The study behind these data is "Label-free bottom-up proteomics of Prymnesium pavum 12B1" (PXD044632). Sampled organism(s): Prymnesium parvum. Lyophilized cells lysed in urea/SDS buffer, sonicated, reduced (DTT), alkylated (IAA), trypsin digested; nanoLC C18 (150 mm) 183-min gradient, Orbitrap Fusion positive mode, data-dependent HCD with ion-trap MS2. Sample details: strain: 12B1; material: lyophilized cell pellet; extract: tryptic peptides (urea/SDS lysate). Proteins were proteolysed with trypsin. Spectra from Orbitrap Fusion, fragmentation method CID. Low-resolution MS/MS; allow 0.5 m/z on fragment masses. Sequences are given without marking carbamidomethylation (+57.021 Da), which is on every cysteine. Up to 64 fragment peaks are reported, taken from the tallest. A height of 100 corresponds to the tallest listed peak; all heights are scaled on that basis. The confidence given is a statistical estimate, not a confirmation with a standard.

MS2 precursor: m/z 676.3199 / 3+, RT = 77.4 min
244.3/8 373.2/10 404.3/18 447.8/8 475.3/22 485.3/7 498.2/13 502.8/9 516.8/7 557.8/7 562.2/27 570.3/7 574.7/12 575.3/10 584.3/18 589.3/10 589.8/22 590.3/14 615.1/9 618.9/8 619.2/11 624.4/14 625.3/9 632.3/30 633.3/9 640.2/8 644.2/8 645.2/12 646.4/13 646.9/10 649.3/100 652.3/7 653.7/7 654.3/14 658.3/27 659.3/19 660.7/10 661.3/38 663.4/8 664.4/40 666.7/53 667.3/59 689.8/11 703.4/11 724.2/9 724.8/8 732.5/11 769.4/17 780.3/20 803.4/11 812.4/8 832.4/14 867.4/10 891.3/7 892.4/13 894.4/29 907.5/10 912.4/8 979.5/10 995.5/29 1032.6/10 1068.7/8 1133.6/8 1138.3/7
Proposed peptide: FKDQIAESLTNMSSACPK
Confidence in the match: confident, 99%
Mods: only the fixed ones
Calculated monoisotopic mass: 2025.9500 Da
Matched intensity: 39%
Cleavages seen: 10 of 17
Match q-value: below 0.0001
Protein's organism: Prymnesium parvum
Order not fixed by the main ion series: F1-A6, S8-L9, P17-K18
Fragment assignments:
244.3	y2
373.2	b3-H2O
404.3	y3
447.8	y8²⁺
475.3	y4
498.2	y9²⁺
516.8	b9²⁺
562.2	y5
624.4	b11²⁺
632.3	b5 or y6-NH3
649.3	y6
703.4	b6
780.3	y7
812.4	b15²⁺
832.4	b7
892.4	b16²⁺
894.4	y8
995.5	y9
1032.6	b9
1133.6	b10